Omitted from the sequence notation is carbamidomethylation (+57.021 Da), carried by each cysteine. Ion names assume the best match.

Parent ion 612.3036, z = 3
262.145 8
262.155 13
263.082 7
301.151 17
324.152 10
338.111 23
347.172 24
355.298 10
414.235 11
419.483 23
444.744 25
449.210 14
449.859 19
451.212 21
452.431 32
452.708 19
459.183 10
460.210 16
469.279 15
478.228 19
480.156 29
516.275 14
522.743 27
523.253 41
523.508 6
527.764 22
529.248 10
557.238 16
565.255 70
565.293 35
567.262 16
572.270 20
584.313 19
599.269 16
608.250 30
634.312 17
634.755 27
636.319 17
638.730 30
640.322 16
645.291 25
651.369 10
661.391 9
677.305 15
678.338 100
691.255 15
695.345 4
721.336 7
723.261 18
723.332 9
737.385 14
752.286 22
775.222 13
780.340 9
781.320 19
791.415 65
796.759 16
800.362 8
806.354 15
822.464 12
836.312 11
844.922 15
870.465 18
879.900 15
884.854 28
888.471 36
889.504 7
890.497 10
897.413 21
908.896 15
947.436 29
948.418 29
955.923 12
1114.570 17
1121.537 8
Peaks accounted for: y2 262.155, y4 478.228, y5 565.255, y6 678.338, y7 791.415, y8 888.471, y8++ 444.744, y10 1114.570, b4 480.156, b5 608.250, b6 721.336, b8 947.436, b9++ 522.743, y4-H2O 460.210, y8-H2O 870.465, b7-H2O 800.362, internal GDK 301.151, internal GDKL 414.235
Candidate: FCGDKLPEPIISTDSR - 70% or FCGDKIPEPILSTDSR - 30%

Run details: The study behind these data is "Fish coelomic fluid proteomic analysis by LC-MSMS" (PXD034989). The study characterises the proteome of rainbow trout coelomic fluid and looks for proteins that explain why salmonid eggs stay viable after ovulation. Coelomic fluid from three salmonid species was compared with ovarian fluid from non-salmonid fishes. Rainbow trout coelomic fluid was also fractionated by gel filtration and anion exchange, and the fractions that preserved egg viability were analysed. Digestion of the proteins employed trypsin. Tandem mass spectra were obtained on timsTOF Pro.